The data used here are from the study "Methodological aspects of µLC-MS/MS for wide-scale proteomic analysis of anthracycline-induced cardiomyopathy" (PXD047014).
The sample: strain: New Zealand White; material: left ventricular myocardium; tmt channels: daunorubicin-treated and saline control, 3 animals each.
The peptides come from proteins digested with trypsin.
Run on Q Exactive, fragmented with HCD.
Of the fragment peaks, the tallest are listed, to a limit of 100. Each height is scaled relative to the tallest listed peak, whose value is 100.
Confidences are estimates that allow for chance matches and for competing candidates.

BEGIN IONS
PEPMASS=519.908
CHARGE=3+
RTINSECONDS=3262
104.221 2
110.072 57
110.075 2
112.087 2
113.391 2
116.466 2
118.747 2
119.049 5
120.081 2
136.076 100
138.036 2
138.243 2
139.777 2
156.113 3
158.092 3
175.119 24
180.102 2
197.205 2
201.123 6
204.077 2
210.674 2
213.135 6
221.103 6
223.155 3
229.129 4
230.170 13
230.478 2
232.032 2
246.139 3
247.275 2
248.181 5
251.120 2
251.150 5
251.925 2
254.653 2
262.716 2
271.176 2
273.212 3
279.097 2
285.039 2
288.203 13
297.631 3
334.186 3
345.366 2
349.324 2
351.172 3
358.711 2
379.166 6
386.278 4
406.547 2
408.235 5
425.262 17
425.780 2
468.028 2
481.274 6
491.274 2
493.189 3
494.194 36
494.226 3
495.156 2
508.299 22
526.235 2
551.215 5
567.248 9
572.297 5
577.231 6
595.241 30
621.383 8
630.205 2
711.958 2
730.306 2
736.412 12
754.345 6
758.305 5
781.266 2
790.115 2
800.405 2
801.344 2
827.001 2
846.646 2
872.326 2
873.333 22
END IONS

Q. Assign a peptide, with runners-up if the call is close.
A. [TMT6plex]-C[Methylthio]DTYDIM[Oxidation]HLR
Conf.: confident

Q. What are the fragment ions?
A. 175.12 is y1, 288.20 is y2, 425.26 is y3, 213.14 is y3²⁺, 572.30 is y4, 800.41 is y6, 379.17 is b1, 494.19 is b2, 595.24 is b3, 758.31 is b4, 873.33 is b5, 158.09 is y1-NH3, 271.18 is y2-NH3, 408.24 is y3-NH3, 508.30 is y4-CH4SO, 621.38 is y5-CH4SO, 736.41 is y6-CH4SO, 577.23 is b3-H2O, 351.17 is a1, 567.25 is a3, 730.31 is a4, 223.16 is internal HL-CO, 251.15 is internal HL, 279.10 is internal YD, 110.07 is H immonium, 112.09 is R-NH3 immonium, 136.08 is Y immonium, 230.17 is cleaved tag

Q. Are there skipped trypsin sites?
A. There are none.